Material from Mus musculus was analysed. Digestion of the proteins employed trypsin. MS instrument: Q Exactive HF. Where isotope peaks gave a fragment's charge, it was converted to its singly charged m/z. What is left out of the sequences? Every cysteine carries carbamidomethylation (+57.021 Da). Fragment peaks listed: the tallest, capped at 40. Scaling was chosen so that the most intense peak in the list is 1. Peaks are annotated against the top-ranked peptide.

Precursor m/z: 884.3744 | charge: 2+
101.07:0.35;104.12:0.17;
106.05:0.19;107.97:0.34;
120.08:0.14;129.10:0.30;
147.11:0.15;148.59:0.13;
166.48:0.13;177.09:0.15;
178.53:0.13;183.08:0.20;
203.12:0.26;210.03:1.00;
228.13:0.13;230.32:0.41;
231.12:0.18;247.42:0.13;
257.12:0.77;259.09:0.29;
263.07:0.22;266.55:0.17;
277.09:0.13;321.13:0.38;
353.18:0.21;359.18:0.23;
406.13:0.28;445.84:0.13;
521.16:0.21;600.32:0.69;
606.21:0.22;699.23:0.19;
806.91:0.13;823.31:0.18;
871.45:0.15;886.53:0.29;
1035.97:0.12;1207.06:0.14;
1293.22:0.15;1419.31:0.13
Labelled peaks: 101.07 = Q immonium | 106.05 = y1 | 177.09 = y2 | 203.12 = a2 | 231.12 = b2 | 359.18 = b3 | 600.32 = b5
Possible identities:
#1 MVQQLQEDVDM[Oxidation]EEAS	fairly high
Formula: C70H114N18O31S2
Precursor error: +0.2 ppm
Cleavages seen: 5 of 14
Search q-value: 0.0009
Stretches of unproven order: M1-V2, Q4-L5, Q6-E13